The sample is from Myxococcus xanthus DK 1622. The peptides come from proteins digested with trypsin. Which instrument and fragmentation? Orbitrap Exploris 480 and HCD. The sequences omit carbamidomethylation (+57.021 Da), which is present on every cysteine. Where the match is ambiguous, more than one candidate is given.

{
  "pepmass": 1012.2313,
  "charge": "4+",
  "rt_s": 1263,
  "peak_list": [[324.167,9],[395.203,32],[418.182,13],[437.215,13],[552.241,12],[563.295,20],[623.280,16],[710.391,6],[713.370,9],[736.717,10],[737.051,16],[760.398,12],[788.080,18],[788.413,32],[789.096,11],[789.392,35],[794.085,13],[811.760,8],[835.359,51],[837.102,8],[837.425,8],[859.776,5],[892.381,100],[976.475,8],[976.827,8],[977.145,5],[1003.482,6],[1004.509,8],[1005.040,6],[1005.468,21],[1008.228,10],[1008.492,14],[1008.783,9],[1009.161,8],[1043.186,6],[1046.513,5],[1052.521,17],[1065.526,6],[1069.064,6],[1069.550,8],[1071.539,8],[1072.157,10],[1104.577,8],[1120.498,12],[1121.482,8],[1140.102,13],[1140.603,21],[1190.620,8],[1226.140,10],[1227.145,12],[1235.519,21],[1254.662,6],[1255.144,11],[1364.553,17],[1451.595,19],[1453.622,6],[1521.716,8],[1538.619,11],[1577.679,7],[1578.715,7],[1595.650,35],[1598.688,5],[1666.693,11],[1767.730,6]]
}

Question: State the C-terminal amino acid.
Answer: Arginine, written R.

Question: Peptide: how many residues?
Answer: Number of residues: 40.

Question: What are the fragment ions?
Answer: 437.215 y(3) +FDR, 552.241 y(4) +D, 623.280 y(5) +A, 835.359 y(7) +PD, 418.182 y(7)++, 892.381 y(8) +G, 1005.468 y(9) +L, 1120.498 y(10) +D, 1235.519 y(11) +D, 1364.553 y(12) +E, 1451.595 y(13) +S, 1538.619 y(14) +S, 1595.650 y(15) +G, 1666.693 y(16) +A, 1767.730 y(17) +T, 324.167 b(3) +HSV, 395.203 b(4) +A, 563.295 b(6) +PA, 789.392 b(8) +PE, 1069.064 b(21)++, 1104.577 b(22)++ +A, 736.717 b(22)+++, 1140.102 b(23)++ +A, 760.398 b(23)+++, 1190.620 b(24)++ +T, 794.085 b(24)+++, 1226.140 b(25)++ +A, 1254.662 b(26)++ +G, 737.051 b(22)+++ isotope, 1140.603 b(23)++ isotope

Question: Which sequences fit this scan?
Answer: HSVAPAPEPEPAKRPATTVAEAATAGSSEDDLGPDADFDR, probability 99%

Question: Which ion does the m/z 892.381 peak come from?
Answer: The ion at m/z 892.381 is y(8), corresponding to the last 8 residues (GPDADFDR), charge 1+.

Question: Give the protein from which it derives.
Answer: GYF domain-containing protein (MXAN_2752, Q1D8Q4), residues 496 to 535.

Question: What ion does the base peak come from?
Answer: m/z 892.381 corresponds to y(8), i.e. the last 8 residues (GPDADFDR), charge 1+.

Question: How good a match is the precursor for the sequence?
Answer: The m/z calculates to 1012.2307, so the error is +0.6 ppm.